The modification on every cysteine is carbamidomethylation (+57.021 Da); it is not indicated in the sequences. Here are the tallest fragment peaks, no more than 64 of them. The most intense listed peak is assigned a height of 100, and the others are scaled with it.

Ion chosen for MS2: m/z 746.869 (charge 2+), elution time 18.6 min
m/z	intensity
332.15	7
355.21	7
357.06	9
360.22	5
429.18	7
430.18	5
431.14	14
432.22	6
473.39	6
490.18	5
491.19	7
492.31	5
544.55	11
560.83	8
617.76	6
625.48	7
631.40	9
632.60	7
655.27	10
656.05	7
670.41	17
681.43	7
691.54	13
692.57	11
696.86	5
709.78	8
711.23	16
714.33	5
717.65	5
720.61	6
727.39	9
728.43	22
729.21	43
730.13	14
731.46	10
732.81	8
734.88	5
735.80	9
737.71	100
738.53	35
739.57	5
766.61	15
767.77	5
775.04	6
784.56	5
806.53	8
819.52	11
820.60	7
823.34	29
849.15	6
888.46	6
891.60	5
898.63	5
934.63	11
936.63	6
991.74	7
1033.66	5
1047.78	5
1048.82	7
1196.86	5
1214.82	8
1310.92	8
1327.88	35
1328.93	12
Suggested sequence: LLQDSLGGNSQTIM(ox) (confident)
Modified residues: oxidation on M14
Elemental formula: C61H105N17O24S
Theoretical neutral mass: 1491.7239 Da
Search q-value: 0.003
Stretches of unproven order: L1-Q3, D4-S5, S10-T12
Identified fragments: 355.21 is b3 | 670.41 is b6 | 691.54 is y6-18 | 727.39 is b7 | 737.71 is p-18(2+) | 766.61 is y7 or b8-18 | 784.56 is b8 | 806.53 is y8-17 | 823.34 is y8 | 898.63 is b9 | 936.63 is y9 | 1214.82 is b12 | 1327.88 is b13 | 1328.93 is b13 M+1

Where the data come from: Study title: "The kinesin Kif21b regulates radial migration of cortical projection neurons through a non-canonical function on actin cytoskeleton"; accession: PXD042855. Source species: Mus musculus. Sample details: material: brain cortex; time: embryonic day 18. Proteins were proteolysed with trypsin. Instrument used: Orbitrap Exploris 480. Fragmentation used: CID. Fragments were measured at unit resolution, so match them within 0.5 m/z.